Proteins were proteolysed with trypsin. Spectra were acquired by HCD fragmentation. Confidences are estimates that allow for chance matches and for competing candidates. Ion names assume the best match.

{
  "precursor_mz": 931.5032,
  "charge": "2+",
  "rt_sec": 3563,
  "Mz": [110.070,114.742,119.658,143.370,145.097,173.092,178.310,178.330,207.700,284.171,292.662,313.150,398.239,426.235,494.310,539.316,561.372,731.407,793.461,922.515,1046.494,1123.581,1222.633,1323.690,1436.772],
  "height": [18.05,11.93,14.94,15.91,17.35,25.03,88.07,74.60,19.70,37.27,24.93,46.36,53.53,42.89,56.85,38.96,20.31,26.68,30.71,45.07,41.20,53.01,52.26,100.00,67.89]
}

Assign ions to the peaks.
284.171 y2; 494.310 y4; 793.461 y7; 922.515 y8; 1123.581 y10; 1222.633 y11; 1323.690 y12; 1436.772 y13; 313.150 b4; 426.235 b5; 539.316 b6; 398.239 a5; 110.070 immonium H

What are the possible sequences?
{"PTGGILTVNSELGEPIHK": "almost certain"}

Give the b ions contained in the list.
b4, b5 and b6.

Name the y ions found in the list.
y2, y4, y7, y8, y10, y11, y12 and y13.

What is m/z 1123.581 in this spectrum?
The signal at m/z 1123.581 is annotated y10: the last 10 residues (NSELGEPIHK), charge 1+.